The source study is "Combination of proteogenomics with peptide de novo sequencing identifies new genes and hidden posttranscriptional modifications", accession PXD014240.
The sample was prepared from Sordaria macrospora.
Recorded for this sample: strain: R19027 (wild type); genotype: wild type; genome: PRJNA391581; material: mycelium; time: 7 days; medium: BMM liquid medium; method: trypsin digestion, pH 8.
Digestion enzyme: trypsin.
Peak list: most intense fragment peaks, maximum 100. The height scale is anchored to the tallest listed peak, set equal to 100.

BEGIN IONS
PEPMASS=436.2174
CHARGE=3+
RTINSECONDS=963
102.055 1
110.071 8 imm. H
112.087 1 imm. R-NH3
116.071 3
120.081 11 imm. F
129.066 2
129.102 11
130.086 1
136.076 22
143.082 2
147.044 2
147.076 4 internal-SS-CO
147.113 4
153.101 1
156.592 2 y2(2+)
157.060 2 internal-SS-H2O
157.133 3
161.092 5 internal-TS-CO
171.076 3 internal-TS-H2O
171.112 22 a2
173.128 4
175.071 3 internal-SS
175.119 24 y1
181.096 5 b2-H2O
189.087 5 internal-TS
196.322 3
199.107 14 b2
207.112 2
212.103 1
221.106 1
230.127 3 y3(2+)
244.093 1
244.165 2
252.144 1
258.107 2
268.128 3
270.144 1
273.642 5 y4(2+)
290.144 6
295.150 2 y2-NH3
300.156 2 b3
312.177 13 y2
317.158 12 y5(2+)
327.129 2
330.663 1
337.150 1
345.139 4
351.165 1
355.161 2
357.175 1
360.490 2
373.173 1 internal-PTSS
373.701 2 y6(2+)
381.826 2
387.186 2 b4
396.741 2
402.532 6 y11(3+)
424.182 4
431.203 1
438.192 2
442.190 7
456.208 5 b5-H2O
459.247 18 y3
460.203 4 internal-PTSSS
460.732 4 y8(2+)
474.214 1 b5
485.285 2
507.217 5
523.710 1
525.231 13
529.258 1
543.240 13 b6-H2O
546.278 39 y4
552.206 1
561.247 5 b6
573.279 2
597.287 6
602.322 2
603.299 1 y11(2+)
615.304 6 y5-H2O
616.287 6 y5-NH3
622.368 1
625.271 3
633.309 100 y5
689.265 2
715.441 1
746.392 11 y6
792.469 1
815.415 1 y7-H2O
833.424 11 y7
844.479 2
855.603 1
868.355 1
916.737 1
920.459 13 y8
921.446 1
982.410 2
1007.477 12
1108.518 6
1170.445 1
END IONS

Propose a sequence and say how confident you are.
{"TPTSSSISSFHR": 0.99}